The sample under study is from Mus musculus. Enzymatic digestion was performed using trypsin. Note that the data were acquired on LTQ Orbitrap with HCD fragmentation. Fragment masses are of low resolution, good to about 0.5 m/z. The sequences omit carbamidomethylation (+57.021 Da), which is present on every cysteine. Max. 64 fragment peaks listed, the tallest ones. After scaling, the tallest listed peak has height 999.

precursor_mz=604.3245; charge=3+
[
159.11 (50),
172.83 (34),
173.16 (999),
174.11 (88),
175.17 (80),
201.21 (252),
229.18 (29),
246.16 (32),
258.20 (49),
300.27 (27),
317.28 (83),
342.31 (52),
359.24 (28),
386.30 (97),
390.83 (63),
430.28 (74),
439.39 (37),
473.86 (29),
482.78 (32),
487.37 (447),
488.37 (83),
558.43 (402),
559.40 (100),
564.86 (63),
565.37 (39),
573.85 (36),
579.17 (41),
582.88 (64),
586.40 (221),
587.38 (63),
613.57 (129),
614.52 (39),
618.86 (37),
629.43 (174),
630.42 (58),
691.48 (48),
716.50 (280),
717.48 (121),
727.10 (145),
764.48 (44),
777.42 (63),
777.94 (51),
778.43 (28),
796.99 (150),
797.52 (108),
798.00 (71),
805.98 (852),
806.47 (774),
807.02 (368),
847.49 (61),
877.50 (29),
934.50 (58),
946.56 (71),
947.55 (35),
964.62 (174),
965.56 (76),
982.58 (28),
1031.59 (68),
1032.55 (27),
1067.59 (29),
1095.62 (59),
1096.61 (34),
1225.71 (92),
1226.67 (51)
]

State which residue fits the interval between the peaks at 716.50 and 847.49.
A residue mass of 131.04, that of methionine (M), matches the observed gap of 130.99.

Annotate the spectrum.
y1 +R 175.17, y2 +A 246.16, y3 +A 317.28, y5 +GL 487.37, y6 +A 558.43, y7 +A 629.43, y8 +S 716.50, y9 +M 847.49, y10 +S 934.50, y11 +P 1031.59, y12++ +P 564.86, y13 +P 1225.71, y13++ 613.57, y15++ +AR 727.10, y16++ +T 777.42, y17++ +G 805.98, b2 +SL 201.21, b3 +G 258.20, b4 +T 359.24, b6 +AR 586.40, b8++ +PP 390.83, b9 +P 877.50, b9++ 439.39, b10 +S 964.62, b10++ 482.78, b11 +M 1095.62, y2-NH3 229.18, y3-NH3 300.27, y17-H2O++ 796.99, b10-H2O 946.56, b10-H2O++ 473.86, b12-H2O++ 582.88, a2 173.16, y5 isotope 488.37, y6 isotope 559.40, b6 isotope 587.38, y7 isotope 630.42, y8 isotope 717.48, b10 isotope 965.56, y11 isotope 1032.55, b11 isotope 1096.61, y13 isotope 1226.67

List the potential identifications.
SLGTARPPPSMSAAGLAAR (confidence 99%)

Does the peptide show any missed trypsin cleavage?
Missed cleavages: none.

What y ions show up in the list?
y1, y2, y3, y5, y6, y7, y8, y9, y10, y11, y12, y13, y15, y16 and y17.

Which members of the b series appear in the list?
b2, b3, b4, b6, b8, b9, b10 and b11.

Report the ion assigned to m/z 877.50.
The signal at m/z 877.50 corresponds to b9, namely the first 9 residues (SLGTARPPP), charge 1+.